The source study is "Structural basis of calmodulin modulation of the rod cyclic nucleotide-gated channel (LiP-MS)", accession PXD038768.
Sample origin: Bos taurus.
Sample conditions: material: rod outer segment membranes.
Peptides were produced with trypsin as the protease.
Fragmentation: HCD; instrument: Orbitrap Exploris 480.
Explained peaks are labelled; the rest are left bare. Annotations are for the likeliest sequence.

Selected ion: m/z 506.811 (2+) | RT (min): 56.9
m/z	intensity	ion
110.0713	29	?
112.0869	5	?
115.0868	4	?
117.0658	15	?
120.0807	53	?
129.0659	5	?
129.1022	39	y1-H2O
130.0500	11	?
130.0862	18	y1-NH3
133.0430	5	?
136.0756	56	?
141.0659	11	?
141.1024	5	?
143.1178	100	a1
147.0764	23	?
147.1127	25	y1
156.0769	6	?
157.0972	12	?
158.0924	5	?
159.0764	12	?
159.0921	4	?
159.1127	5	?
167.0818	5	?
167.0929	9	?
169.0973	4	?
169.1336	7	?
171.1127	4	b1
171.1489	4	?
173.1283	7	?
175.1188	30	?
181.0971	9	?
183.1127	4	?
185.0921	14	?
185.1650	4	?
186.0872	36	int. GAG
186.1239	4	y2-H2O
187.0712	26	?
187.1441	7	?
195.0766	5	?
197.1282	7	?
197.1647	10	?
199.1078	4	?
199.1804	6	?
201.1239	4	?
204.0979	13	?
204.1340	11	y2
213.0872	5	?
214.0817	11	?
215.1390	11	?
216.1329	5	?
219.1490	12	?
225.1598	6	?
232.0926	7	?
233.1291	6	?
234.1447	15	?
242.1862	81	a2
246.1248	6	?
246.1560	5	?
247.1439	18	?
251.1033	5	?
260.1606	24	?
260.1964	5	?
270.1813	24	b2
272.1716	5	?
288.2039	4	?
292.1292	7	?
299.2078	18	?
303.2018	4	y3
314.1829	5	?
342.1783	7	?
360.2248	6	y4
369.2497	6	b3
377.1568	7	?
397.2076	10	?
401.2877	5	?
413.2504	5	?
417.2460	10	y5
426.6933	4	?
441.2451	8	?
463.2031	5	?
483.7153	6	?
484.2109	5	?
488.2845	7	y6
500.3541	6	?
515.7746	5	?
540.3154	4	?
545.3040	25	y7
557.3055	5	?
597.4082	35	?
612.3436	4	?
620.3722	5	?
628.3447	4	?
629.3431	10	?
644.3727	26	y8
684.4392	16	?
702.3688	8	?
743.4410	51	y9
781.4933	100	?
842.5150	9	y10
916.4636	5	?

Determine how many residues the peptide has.
11 residues long.

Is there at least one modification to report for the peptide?
Affirmative: carbamidomethylation on the N-terminus.

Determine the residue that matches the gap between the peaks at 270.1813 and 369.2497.
The spacing of 99.0684 matches valine (V), whose residue mass is 99.0684.

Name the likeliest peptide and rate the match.
[+57.0215]-LVVVGAGGVGK
Reliability: 0.85
Could also be: something unlisted (0.15)

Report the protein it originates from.
small monomeric GTPase (NRAS, A5D7R9), residues 6 to 16; number of other genes with the same peptide: 3.